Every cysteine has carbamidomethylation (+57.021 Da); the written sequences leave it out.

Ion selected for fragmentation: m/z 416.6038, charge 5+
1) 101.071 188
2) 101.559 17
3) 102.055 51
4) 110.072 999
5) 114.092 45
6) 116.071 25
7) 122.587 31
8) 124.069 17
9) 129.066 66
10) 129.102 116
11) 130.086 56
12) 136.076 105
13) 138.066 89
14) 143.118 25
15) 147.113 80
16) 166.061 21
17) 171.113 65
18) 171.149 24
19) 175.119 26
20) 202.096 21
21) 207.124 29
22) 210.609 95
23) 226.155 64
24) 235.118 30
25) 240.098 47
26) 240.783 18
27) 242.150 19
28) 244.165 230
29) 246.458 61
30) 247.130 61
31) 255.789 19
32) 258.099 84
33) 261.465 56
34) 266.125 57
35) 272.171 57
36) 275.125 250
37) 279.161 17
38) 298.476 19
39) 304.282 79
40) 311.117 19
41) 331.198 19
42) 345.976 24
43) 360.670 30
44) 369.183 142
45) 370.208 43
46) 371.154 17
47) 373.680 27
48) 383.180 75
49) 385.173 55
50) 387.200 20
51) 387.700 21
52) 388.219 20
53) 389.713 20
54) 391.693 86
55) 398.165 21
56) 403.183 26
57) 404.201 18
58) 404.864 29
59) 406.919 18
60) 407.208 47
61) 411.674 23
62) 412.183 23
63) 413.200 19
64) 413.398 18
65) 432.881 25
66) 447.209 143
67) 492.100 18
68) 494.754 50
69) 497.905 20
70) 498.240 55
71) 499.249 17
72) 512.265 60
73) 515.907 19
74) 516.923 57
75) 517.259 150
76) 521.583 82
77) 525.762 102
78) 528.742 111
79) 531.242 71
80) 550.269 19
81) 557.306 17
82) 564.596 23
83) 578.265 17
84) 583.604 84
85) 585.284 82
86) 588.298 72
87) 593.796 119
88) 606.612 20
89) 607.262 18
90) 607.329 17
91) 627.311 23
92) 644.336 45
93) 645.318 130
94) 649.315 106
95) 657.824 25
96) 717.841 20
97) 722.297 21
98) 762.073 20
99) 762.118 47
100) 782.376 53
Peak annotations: 110.072 imm. H, 275.125 b2, 244.165 y2, 101.071 imm. Q, 517.259 y5, 447.209 b7^2, 645.318 y7, 593.796 y11^2, 129.102 y1-H2O, 528.742 b8^2, 649.315 b10^2, 136.076 imm. Y, 138.066 b2^2, 391.693 y8^2, 583.604 b15^3, 521.583 b13^3, 585.284 b9^2, 147.113 y1, 383.180 b6^2, 588.298 y6, 531.242 b4, 129.066 int. GA, 226.155 y2-H2O, 247.130 a2, 512.265 y10^2, 516.923 y14^3, 266.125 b4^2, 261.465 y8^3, 130.086 y1-NH3, 385.173 b3-H2O, 782.376 y8, 102.055 imm. E, 370.208 y4-H2O, 122.587 y2^2, 235.118 int. PH, 207.124 int. PH-CO, 403.183 b3, 657.824 y12^2, 627.311 y7-H2O, 564.596 b14^3, 202.096 b3^2, 388.219 y4, 497.905 b12^3, 717.841 b11^2, 331.198 y3, 242.150 int. LQ, 413.200 parent-NH3^5, 255.789 b6^3, 298.476 b7^3, 413.398 parent-NH3^5 iso1, 371.154 int. EGSP, 499.249 y5-H2O
Candidate: HHQQPHQYLQHGAEGSPK
Probability correct: 0.99
Elemental formula: C90H131N31O27
Calculated monoisotopic mass: 2077.9831 Da
Explained intensity: 72%
Bond coverage: 15 of 17
Protein's organism: Homo sapiens
Neutral mass: 2077.983 Da
Order taken from the database: P5-H6

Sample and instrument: This one is from Homo sapiens. Experimental condition: strain: U2OS; material: cells; extract: SUMO-modified peptides enriched; method: Q Exactive HF, fractionated; fraction: fraction 3. The technique used to fragment the peptides was HCD.